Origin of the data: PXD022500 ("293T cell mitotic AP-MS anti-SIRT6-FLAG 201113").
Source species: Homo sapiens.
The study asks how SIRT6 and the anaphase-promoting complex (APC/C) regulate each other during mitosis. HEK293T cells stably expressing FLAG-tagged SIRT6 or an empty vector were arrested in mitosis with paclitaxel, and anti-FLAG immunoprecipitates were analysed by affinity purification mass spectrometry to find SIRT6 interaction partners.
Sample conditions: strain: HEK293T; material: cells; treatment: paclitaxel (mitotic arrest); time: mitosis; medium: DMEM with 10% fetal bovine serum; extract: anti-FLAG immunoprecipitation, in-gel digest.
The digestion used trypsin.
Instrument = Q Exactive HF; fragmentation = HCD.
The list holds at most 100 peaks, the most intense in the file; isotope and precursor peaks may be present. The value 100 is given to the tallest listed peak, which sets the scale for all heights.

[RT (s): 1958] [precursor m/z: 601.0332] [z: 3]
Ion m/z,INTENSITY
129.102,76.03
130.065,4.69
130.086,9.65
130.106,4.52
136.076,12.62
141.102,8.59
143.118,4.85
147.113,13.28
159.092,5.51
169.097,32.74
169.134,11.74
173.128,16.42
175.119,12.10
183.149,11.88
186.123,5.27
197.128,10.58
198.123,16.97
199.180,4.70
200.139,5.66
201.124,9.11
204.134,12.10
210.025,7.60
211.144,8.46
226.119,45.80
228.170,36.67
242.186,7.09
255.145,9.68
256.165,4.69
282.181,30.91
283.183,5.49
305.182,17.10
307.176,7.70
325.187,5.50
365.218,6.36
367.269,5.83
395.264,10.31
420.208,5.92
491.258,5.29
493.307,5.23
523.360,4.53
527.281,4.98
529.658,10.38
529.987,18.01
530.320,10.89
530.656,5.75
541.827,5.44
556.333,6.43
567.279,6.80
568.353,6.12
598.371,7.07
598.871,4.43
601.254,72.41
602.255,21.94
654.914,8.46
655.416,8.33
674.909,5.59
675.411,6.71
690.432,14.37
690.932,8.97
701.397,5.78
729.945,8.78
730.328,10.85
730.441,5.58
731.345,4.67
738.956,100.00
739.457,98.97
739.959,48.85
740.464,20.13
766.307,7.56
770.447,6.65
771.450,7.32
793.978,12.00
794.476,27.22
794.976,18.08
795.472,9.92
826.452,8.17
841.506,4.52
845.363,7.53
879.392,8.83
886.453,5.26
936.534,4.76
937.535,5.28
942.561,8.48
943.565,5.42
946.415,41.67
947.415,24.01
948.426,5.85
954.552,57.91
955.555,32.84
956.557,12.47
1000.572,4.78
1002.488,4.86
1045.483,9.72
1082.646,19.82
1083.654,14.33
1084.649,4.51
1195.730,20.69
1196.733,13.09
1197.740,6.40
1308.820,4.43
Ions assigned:
y(1): 147.113
y(2): 204.134
y(3): 305.182
y(4): 491.258
y(6): 701.397
y(8): 954.552
y(9): 1082.646
y(9)^2: 541.827
y(10): 1195.730
y(10)^2: 598.371
y(11): 1308.820
y(11)^2: 654.914
y(12)^2: 690.432
y(13)^2: 738.956
b(2): 197.128
b(3): 325.187
y(1)-H2O: 129.102
y(1)-NH3: 130.086
y(2)-H2O: 186.123
y(8)-H2O: 936.534
y(13)-H2O^2: 729.945
y(14)-H2O^2: 793.978
y(14)-NH3^2: 794.476
b(3)-H2O: 307.176
a(2): 169.134
int. PAI: 282.181
int. PAIL: 395.264
int. PAILK: 523.360
W immonium: 159.092
y(1)-H2O+i: 130.106
int. PAI+i: 283.183
y(10)^2+i: 598.871
y(11)^2+i: 655.416
y(12)^2+i: 690.932
y(13)-H2O^2+i: 730.441
y(13)^2+i: 739.457
y(13)^2+2i: 739.959
y(13)^2+3i: 740.464
y(14)-NH3^2+i: 794.976
y(14)-NH3^2+2i: 795.472
y(8)-H2O+i: 937.535
y(8)+i: 955.555
y(8)+2i: 956.557
y(9)+i: 1083.654
y(9)+2i: 1084.649
y(10)+i: 1196.733
y(10)+2i: 1197.740
Sequences that fit:
- VPQPAILKPRPLWTGK 99%
Modifications: none; Calculated monoisotopic mass: 1800.0774 Da; Backbone bonds with an ion: 12 of 15; From protein: DNA-directed RNA polymerase II subunit RPB1 (POLR2A, P24928); Position in protein: 574-589; Species: Homo sapiens; Observed mass: 1800.078 Da